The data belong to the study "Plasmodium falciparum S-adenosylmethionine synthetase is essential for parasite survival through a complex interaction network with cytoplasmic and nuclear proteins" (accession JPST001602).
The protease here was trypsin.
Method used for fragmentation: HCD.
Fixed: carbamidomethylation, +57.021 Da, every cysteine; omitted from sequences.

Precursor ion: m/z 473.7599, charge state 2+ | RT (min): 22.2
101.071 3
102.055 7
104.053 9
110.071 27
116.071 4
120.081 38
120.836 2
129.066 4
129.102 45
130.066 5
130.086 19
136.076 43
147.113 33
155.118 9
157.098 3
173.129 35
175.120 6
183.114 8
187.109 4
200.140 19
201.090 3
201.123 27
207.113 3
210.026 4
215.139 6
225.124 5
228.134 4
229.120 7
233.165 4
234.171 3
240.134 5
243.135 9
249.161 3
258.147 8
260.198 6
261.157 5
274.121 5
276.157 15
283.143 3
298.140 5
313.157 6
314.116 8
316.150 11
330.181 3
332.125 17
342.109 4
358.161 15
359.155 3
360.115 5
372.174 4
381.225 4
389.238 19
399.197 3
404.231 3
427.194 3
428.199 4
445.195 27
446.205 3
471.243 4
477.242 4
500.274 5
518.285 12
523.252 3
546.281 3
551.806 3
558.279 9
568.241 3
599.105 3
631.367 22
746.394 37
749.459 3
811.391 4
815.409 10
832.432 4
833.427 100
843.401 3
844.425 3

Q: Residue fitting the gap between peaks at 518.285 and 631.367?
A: The residue mass of leucine or isoleucine (L/I) is 113.084, which matches the gap of 113.082.

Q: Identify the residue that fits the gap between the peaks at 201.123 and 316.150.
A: It works out to 115.027, which fits aspartate (D) (residue mass 115.027).

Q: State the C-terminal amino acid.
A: K = lysine.

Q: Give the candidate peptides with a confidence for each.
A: ISDIELEK (prob. 0.99)

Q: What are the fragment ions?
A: y7 = 833.427, y1-H2O = 129.102, y6 = 746.394, a2 = 173.129, y1 = 147.113, internal-SDIE = 445.195, b2 = 201.123, y5 = 631.367, y3 = 389.238, y1-NH3 = 130.086, internal-DIE = 358.161, y2 = 276.157, y4 = 518.285, b3 = 316.150, y7-H2O = 815.409, b5 = 558.279, internal-IE = 243.135, y2-H2O = 258.147, b2-H2O = 183.114, internal-DI = 229.120, imm(E) = 102.055, internal-IE-CO = 215.139, y4-H2O = 500.274, internal-IE-H2O = 225.124, b3-H2O = 298.140, internal-ELE = 372.174, internal-DIEL = 471.243

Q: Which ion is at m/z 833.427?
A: The peak at m/z 833.427 is assigned to y7, which represents the last 7 residues (SDIELEK), charge 1+.

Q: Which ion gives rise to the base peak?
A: Identity of m/z 833.427: y7 - the last 7 residues (SDIELEK), charge 1+.